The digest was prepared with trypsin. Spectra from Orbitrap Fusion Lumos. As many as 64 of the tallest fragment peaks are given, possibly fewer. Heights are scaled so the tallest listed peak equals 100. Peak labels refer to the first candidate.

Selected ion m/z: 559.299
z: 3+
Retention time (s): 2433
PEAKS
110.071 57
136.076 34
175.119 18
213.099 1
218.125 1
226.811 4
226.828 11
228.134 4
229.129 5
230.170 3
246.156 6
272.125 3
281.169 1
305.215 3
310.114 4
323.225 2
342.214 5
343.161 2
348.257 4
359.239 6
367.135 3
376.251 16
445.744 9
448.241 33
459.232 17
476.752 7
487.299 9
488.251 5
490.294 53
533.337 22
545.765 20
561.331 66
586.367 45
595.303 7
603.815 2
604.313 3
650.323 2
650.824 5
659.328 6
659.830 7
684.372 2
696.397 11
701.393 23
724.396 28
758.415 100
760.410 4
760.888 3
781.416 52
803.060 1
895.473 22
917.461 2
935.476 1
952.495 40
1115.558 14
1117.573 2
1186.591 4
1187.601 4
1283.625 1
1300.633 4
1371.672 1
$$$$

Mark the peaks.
{"175.119": "y1 +R", "246.156": "y2 +A", "359.239": "y3 +L", "487.299": "y4 +Q", "586.367": "y5 +V", "701.393": "y6 +D", "758.415": "y7 +G", "895.473": "y8 +H", "448.241": "y8++", "952.495": "y9 +G", "476.752": "y9++", "1115.558": "y10 +Y", "1186.591": "y11 +A", "1300.633": "y12 +N", "650.824": "y12++", "376.251": "b1 +(tmtpro)-A", "490.294": "b2 +N", "561.331": "b3 +A", "724.396": "b4 +Y", "781.416": "b5 +G", "488.251": "b7++ +HG", "545.765": "b8++ +D", "595.303": "b9++ +V", "659.328": "b10++ +Q", "229.129": "y2-NH3", "342.214": "y3-NH3", "684.372": "y6-NH3", "935.476": "y9-NH3", "650.323": "b10-H2O++", "348.257": "a1", "533.337": "a3", "696.397": "a4", "228.134": "internal-VQ", "272.125": "internal-GDV", "310.114": "internal-HGD", "343.161": "internal-DVQ", "367.135": "internal-GHGD", "110.071": "H immonium", "136.076": "Y immonium", "305.215": "whole tag", "659.830": "b10++ isotope", "1187.601": "y11 isotope"}

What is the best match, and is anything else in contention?
(tmtpro)-ANAYGHGDVQLAR
ID confidence: 99%